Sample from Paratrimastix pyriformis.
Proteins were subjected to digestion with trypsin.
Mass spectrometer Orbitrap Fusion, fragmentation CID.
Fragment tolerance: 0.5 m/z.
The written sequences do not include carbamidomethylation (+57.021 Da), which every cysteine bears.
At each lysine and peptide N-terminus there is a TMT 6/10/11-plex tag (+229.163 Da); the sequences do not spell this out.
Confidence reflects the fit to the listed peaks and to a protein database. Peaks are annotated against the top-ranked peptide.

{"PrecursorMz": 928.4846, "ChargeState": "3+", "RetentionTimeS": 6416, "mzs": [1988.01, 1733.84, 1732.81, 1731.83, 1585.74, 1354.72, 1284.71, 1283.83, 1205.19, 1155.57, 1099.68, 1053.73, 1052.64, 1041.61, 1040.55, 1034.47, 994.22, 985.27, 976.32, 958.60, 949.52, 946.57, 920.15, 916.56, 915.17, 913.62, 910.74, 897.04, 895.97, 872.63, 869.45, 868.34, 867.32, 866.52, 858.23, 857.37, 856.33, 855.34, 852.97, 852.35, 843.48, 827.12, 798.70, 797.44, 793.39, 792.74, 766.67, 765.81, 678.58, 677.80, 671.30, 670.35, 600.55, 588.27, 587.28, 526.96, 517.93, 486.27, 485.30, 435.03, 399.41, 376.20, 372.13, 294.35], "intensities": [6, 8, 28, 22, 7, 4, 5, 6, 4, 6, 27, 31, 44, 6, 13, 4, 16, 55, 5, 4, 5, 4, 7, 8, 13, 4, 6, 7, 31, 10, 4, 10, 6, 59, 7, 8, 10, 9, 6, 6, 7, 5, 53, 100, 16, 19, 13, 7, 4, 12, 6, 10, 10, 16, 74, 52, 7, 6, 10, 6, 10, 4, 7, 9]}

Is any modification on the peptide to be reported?
No reportable modification.

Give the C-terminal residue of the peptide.
K, lysine.

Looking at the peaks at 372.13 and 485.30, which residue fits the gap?
The residue mass of leucine or isoleucine (L/I) is 113.08, which matches the gap of 113.17.

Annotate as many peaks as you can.
376.20 -> y1; 587.28 -> y4; 294.35 -> y4 2+; 797.44 -> y6; 399.41 -> y6 2+; 868.34 -> y7; 435.03 -> y7 2+; 1052.64 -> y9; 526.96 -> y9 2+; 600.55 -> y10 2+; 872.63 -> y15 2+; 372.13 -> b2; 485.30 -> b3; 670.35 -> b5; 855.34 -> b7; 1040.55 -> b9; 1155.57 -> b10; 1354.72 -> b12; 677.80 -> b12 2+; 792.74 -> b14 2+; 1731.83 -> b15; 866.52 -> b15 2+; 915.17 -> b16 2+; 958.60 -> b17 2+; 994.22 -> b18 2+; 949.52 -> b17-H2O 2+; 985.27 -> b18-H2O 2+; 588.27 -> y4 M+1; 671.30 -> b5 M+1; 869.45 -> y7 M+1; 1041.61 -> b9 M+1; 1053.73 -> y9 M+1; 1732.81 -> b15 M+1

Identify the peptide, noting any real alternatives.
AALGQGQGQDQADDFPSAPLPGGK
Posterior probability: 99%
Not ruled out: none

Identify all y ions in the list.
y1, y4, y6, y7, y9, y10 and y15.

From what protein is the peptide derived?
RNA polymerase II-associated factor 1 (PAPYR_7468, A0ABQ8UD46), residues 400 to 423.

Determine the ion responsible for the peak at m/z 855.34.
That's b7 at m/z 855.34, in other words the first 7 residues (AALGQGQ), charge 1+.

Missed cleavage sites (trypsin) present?
No.